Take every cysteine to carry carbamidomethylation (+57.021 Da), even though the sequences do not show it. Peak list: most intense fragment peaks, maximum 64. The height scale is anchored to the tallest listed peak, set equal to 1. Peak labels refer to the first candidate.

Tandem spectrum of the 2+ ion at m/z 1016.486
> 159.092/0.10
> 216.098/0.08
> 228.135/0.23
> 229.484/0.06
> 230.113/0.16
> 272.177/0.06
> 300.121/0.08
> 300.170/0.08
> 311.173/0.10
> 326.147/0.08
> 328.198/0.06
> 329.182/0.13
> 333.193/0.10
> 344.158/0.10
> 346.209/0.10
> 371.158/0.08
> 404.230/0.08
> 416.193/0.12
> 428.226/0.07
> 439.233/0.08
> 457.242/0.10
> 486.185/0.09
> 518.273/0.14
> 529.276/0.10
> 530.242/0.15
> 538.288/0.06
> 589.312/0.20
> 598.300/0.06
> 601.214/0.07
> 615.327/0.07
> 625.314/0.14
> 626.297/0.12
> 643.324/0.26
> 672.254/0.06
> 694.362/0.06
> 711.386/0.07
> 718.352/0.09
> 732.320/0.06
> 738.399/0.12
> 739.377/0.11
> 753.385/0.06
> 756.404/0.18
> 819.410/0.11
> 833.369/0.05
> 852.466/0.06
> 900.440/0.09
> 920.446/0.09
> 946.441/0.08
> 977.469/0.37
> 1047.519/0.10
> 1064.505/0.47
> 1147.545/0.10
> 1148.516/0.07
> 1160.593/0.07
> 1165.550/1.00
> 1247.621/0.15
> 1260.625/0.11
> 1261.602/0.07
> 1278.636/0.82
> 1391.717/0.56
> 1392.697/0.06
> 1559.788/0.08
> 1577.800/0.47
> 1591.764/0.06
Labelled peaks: y4 538.288 | y6 +NT 753.385 | y7 +F 900.440 | y8 +F 1047.519 | y9 +I 1160.593 | y10 +S 1247.621 | b4 371.158 | b7 +ADD 672.254 | a3 228.135
Candidate: APSDADDISIFFNTYLDK (good)
Mods: none
Chemical formula: C92H134N20O32
Cleavages seen: 8 of 17
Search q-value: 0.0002
Neutral mass: 2030.957 Da

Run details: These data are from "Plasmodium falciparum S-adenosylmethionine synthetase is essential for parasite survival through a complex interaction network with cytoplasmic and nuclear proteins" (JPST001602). Sample details: organism: Plasmodium falciparum; strain: NF54; extract: streptavidin pull-down of biotinylated proteins; method: nanoLC-MS/MS Orbitrap Exploris 480 DDA positive mode. Enzyme used for proteolysis: trypsin. Fragmentation mode: HCD.